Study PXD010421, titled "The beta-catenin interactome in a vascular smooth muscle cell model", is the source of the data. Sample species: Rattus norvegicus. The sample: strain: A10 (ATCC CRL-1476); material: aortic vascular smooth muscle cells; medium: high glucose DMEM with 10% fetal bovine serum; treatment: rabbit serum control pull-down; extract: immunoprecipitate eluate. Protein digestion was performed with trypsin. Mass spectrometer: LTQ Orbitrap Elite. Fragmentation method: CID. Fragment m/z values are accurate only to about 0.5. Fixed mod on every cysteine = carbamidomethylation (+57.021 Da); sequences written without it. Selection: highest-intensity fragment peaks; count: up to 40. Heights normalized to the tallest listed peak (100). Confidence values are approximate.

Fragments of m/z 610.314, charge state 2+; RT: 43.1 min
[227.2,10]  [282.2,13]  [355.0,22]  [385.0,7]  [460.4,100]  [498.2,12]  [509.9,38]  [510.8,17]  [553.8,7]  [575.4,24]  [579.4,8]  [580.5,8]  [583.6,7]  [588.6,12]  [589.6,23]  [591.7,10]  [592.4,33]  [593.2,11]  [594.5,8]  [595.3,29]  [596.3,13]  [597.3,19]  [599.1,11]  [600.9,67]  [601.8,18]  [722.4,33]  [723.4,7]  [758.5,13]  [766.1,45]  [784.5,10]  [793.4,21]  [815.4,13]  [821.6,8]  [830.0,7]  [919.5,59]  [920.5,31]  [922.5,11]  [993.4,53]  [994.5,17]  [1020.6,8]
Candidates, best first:
1. ILAEAPDSFEK - 0.99
Calculated mass: 1218.6132 Da; Explained intensity: 32%; Protein match: Nuclear pore complex protein Nup88 (Nup88, O08658); Protein positions: 522-532; Species: Rattus norvegicus; Observed mass: 1218.613 Da; Residues whose order the peaks leave open: D7-K11
Fragment matches:
y6 722.4
y7 793.4
y8 922.5
y9 993.4
y10++ 553.8
b2 227.2
b5 498.2
b6 595.3
parent-H2O++ 600.9
b6 13C 596.3
y6 13C 723.4
y9 13C 994.5